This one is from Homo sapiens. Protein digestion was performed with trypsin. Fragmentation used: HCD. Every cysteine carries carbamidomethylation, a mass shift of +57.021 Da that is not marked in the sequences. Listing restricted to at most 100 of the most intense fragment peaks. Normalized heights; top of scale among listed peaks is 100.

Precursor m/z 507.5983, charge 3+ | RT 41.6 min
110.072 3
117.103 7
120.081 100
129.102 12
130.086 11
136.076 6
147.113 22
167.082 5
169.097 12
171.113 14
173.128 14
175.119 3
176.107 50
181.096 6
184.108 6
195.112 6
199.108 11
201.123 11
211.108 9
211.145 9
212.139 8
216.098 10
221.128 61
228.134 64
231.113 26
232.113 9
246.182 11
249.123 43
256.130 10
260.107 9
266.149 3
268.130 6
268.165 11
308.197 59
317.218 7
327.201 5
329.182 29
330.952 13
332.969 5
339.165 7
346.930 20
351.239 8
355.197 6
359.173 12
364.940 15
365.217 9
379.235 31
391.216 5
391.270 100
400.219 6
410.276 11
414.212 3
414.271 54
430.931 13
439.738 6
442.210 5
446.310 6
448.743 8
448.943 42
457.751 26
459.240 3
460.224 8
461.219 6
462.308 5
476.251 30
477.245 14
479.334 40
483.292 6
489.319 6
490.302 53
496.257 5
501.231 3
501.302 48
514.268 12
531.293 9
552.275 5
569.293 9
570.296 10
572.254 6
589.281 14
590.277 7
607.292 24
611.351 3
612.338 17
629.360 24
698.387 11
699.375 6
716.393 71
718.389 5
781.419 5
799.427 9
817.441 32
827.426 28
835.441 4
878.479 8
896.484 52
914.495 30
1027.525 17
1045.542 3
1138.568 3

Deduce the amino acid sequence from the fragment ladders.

The precursor sits at m/z 507.5983 with charge 3+, so the neutral mass is 1519.773 Da.

With water plus a proton (19.018) as the starting point, the y ladder from the C-terminus reads:
y1 147.113: +128.095 = K
y2 246.182: +99.069 = V
y3 317.218: +71.036 = A
y4 414.271: +97.053 = P
y5 501.302: +87.031 = S
y6 629.360: +128.058 = Q
y7 716.393: +87.033 = S
y8 817.441: +101.048 = T
y9 914.495: +97.054 = P
y10 1045.542: +131.047 = M
MH+ minus the last y ion: 475.24 = a stretch that the mass alone does not identify

The b-ion series, read from the N-terminus, with a start of 1.007 (one proton):
b2 249.123: +248.116 = a gap consistent with F + T
b4 476.251: +227.128 = a gap consistent with A + R, or L/I + N, or Q + V
b5 607.292: +131.041 = M

That gives [gap 248.116][gap 227.128]MPTSQSPAVK; these steps do not settle the rest.

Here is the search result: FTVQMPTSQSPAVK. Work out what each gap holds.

FT weighs 248.116, for the gap of 248.116.
VQ weighs 227.127, for the gap of 227.128.
The whole peptide comes to 1519.770 Da, against 1519.773 measured.

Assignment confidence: high, 99%
Peak annotations: 147.11: y1+, 246.18: y2+, 317.22: y3+, 414.27: y4+, 501.30: y5+, 629.36: y6+, 716.39: y7+, 817.44: y8+, 914.50: y9+, 457.75: y9++, 1045.54: y10+, 249.12: b2+, 476.25: b4+, 607.29: b5+, 129.10: y1-H2O+, 130.09: y1-NH3+, 483.29: y5-H2O+, 611.35: y6-H2O+, 612.34: y6-NH3+, 698.39: y7-H2O+, 799.43: y8-H2O+, 400.22: y8-H2O++, 896.48: y9-H2O+, 448.74: y9-H2O++, 1027.53: y10-H2O+, 514.27: y10-H2O++, 231.11: b2-H2O+, 589.28: b5-H2O+, 221.13: a2+, 169.10: PA internal, 171.11: AV internal, 173.13: TV-CO internal, 181.10: PT-H2O internal, 199.11: PT internal, 201.12: TV internal, 216.10: SQ internal, 228.13: VQ internal, 232.11: QM-CO internal, 256.13: SPA internal, 260.11: QM internal, 268.17: PAV internal, 329.18: TVQ internal, 355.20: SPAV internal, 359.17: VQM internal, 460.22: TVQM internal, 501.23: PTSQS internal, 120.08: imm(F)